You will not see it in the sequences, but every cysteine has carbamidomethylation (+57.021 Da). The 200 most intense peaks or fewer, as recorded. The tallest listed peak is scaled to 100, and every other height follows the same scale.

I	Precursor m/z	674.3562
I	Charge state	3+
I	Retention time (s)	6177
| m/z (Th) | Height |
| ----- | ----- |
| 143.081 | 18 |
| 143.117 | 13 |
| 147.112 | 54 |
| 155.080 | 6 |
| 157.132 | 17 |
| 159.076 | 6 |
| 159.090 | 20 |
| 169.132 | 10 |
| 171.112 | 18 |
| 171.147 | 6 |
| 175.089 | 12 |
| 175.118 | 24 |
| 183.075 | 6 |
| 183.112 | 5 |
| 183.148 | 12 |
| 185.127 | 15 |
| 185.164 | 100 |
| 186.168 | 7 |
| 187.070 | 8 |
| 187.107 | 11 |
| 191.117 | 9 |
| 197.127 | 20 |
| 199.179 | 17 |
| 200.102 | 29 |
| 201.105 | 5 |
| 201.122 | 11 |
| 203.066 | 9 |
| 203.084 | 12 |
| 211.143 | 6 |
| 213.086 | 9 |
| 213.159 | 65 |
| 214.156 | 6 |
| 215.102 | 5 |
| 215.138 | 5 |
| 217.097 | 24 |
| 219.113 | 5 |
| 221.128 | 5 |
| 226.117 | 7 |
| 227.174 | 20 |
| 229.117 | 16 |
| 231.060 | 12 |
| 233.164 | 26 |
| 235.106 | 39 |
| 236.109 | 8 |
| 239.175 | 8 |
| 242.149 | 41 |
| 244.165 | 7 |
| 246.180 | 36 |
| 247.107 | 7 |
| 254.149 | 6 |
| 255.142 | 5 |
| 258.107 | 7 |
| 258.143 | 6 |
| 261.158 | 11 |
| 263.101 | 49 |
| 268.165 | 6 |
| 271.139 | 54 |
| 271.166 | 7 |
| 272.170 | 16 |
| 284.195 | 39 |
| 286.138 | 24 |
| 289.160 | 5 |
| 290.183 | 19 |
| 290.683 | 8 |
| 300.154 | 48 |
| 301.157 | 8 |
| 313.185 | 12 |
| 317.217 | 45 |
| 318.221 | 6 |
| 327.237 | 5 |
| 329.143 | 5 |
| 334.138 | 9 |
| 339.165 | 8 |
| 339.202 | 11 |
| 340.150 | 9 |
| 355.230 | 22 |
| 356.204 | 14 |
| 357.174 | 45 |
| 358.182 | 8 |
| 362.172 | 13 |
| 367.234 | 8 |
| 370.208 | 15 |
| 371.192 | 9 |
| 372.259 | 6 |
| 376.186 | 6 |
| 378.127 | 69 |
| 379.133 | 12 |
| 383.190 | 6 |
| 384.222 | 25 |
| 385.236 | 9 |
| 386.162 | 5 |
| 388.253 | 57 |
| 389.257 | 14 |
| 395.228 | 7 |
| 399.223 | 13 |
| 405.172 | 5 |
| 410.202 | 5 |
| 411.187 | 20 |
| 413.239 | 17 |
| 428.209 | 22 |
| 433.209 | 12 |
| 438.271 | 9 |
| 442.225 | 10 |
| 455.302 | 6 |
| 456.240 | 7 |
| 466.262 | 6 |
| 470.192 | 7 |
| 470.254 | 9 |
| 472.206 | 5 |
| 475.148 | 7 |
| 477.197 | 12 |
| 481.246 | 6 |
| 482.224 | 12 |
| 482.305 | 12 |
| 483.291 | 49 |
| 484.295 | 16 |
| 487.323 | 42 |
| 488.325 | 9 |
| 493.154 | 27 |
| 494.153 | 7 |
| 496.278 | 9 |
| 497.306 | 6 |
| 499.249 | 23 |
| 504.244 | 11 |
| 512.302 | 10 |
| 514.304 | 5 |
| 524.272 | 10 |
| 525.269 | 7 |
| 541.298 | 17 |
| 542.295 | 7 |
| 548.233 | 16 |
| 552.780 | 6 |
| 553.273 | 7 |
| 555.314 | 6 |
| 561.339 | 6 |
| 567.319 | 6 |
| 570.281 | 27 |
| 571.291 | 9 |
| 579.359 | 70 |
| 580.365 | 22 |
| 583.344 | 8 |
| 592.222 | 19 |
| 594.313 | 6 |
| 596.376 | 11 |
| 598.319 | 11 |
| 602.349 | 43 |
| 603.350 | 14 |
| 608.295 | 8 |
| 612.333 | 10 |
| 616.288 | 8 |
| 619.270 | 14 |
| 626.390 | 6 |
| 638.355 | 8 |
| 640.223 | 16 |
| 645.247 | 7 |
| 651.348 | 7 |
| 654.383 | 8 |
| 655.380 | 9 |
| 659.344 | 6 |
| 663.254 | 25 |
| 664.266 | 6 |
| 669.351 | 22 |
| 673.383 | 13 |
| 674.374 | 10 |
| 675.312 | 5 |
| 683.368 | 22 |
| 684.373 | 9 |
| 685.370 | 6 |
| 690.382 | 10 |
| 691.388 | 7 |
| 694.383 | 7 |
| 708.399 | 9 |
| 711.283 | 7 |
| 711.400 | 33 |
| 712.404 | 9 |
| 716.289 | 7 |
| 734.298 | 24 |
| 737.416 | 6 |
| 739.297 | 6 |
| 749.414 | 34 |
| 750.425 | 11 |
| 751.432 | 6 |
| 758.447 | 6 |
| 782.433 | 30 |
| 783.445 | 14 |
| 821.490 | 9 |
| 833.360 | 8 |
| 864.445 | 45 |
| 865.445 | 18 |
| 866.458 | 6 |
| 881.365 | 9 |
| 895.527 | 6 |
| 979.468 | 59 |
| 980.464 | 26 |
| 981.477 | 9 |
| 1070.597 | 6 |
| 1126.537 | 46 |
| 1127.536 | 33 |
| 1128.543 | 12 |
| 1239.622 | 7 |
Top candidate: IVAAQIDAIFDDFDVAAVK (prob. 0.99)
Modifications: none
Intensity explained: 48%
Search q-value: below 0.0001
From protein: hydroxymethylpyrimidine kinase (thiD, A0A0K2G988)
Position in protein: 61-79
Organism: Nitrospira moscoviensis
Measured neutral mass: 2020.047 Da
Peak labels: 185.164 [a2] | 378.127 [int(FDD)] | 213.159 [b2] | 979.468 [y9] | 388.253 [y4] | 147.112 [y1] | 271.139 [int(AAQ)] | 483.291 [b5] | 300.154 [int(IDA)] | 1126.537 [y10] | 864.445 [y8] | 317.217 [y3] | 357.174 [int(QID)] | 602.349 [y6] | 487.323 [y5] | 242.149 [int(VAA)] | 284.195 [b3] | 246.180 [y2] | 749.414 [y7] | 711.400 [b7] | 1127.536 [y10 M+1] | 782.433 [b8] | 493.154 [int(DDFD)] | 980.464 [y9 M+1] | 384.222 [int(AAQI)] | 286.138 [int(DVA)] | 355.230 [b4] | 428.209 [int(AQID)] | 865.445 [y8 M+1] | 413.239 [int(IDAI)] | 484.295 [b5 M+1] | 370.208 [int(VAAQ)] | 389.257 [y4 M+1] | 603.350 [y6 M+1] | 362.172 [int(FDV)] | 477.197 [int(DFDV)] | 433.209 [int(FDVA)] | 379.133 [int(FDD) M+1] | 1128.543 [y10 M+2] | 313.185 [int(AQI)] | 596.376 [b6] | 981.477 [y9 M+2] | 712.404 [b7 M+1] | 488.325 [y5 M+1] | 301.157 [int(IDA) M+1] | 186.168 [a2 M+1] | 244.165 [y5^2] | 494.153 [int(DDFD) M+1] | 1239.622 [y11] | 318.221 [y3 M+1] | 466.262 [b5-NH3] | 895.527 [b9] | 376.186 [int(IFD)] | 327.237 [a4]

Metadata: Source species: Nitrospira moscoviensis. Sample details: run type: fraction series; strain: M-1; genome: NZ_CP011801.1; material: cells; medium: NOB mineral salts medium with nitrite; setting: membrane bioreactor, steady state; extract: soluble protein fraction, high pH reversed-phase fractionated; fraction: high pH fraction 8. Digestion protease: trypsin. Acquisition instrument: Q Exactive.